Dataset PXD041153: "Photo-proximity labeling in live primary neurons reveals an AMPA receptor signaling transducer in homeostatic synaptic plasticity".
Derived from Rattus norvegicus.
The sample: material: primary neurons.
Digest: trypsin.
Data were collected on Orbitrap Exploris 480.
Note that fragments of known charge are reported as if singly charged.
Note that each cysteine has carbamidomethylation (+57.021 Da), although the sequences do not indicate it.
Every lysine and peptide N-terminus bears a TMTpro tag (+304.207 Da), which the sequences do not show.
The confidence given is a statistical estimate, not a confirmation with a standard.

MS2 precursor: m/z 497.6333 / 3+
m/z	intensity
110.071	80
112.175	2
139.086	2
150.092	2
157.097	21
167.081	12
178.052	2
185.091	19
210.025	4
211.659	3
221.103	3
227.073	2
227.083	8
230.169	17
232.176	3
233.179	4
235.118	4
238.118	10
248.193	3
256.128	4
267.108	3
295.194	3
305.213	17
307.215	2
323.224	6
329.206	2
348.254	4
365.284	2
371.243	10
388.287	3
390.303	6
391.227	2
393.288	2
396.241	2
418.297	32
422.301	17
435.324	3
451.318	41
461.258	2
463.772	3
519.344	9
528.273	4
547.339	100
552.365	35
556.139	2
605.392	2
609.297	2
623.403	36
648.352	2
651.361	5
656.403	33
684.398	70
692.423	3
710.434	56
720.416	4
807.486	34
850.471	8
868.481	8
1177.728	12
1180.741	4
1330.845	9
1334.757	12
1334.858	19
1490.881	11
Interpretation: LEHPSATK (prob. 0.99)
PTMs: only the fixed ones
Precursor mass error: +2.1 ppm
Share of listed intensity explained: 78%
Bond coverage: 7 of 7
From protein: WD repeat-containing protein 26 (Wdr26, F1LTR1)
Peak assignments: Imm-H (110.07); int PS-CO (157.10); int PS-H2O (167.08); int PS (185.09); int HP (235.12); int PSA-H2O (238.12); int PSA (256.13); int EH (267.11); tag ion (305.21); a1 (390.30); b4++ (391.23); b1 (418.30); y1 (451.32); b6-H2O++ (461.26); y6-H2O++ (463.77); a2 (519.34); b2 (547.34); y2 (552.37); y3-H2O (605.39); y3 (623.40); a3 (656.40); b3 (684.40); y4-H2O (692.42); y4 (710.43); y5 (807.49); b5-H2O (850.47); b5 (868.48); precursor (1490.88)